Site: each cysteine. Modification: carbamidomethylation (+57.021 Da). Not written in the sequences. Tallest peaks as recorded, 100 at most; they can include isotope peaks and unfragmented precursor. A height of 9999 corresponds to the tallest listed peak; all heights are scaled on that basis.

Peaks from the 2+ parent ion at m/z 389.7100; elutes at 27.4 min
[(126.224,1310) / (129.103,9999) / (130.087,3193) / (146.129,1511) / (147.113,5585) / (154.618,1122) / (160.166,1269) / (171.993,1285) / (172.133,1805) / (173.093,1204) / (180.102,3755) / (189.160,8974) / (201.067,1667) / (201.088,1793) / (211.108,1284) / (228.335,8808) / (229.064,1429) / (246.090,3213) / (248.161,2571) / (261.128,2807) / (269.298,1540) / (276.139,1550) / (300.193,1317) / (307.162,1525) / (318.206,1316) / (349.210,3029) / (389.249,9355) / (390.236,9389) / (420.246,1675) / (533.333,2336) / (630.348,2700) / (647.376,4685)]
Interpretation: MNLATTK
Reliability: 99%
Lower-ranked matches: none in contention
PTMs: none | Elemental formula: C32H59N9O11S | Precursor error: -0.0 ppm | Bonds covered: 6 of 6 | Measured neutral mass: 777.405 Da | Residues whose order the peaks leave open: none
Peak assignments:
- y1-H2O, 129.103
- y1, 147.113
- y6, 647.376
- b2, 246.090
- y1-NH3, 130.087
- y3, 349.210
- y6-NH3, 630.348
- y2, 248.161
- y5, 533.333
- y4, 420.246
- b2-NH3, 229.064

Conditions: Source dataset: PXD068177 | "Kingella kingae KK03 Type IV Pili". Sample species: Kingella kingae PYKK081. Conditions of this sample: strain: KK03; genotype: wild type; material: purified type IV pili; medium: chocolate agar. Enzyme: trypsin. Acquisition was done on Orbitrap Exploris 480.